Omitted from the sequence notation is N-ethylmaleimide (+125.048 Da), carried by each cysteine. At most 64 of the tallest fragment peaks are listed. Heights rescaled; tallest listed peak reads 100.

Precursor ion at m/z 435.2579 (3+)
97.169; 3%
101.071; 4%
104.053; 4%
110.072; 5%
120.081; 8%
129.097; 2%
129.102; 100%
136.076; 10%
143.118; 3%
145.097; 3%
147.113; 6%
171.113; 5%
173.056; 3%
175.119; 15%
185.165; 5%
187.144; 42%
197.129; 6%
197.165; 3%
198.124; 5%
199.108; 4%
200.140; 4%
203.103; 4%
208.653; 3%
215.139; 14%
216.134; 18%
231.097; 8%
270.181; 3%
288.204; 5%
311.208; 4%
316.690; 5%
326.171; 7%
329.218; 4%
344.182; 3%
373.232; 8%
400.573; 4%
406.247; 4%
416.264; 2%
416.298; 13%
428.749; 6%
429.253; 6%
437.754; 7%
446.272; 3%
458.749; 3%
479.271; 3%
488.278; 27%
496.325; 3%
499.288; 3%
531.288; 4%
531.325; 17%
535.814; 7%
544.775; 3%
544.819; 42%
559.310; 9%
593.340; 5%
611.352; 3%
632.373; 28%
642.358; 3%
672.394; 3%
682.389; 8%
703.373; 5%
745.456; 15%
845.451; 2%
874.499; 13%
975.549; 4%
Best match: SKLTEITDKIR
Est. probability: 0.99
Formula: C56H102N16O19
Share of listed intensity explained: 63%
Measured neutral mass: 1302.752 Da
Stretches of unproven order: none
Assignments: 187.144 -> int. LT-CO, 544.819 -> y9^2, 632.373 -> y5, 488.278 -> y8^2, 216.134 -> b2, 531.325 -> y4, 175.119 -> y1, 745.456 -> y6, 215.139 -> int. LT, 874.499 -> y7, 416.298 -> y3, 559.310 -> b5, 231.097 -> int. TE, 373.232 -> y6^2, 326.171 -> int. LTE-H2O, 535.814 -> y9-H2O^2, 437.754 -> y7^2, 197.129 -> int. LT-H2O, 429.253 -> precursor-H2O^3, 428.749 -> y7-H2O^2, 198.124 -> b2-H2O, 316.690 -> y5^2, 288.204 -> y2, 200.140 -> y3-NH3^2, 329.218 -> b3, 975.549 -> y8, 406.247 -> y10^3, 311.208 -> b3-H2O, 203.103 -> int. TE-CO, 199.108 -> b2-NH3, 672.394 -> b6, 344.182 -> int. LTE, 479.271 -> y8-H2O^2, 208.653 -> y3^2

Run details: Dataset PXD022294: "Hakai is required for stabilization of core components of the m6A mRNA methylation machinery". The sample is from Drosophila melanogaster. Protease: trypsin. The measurements used Q Exactive Plus as the mass spectrometer and HCD for fragmentation.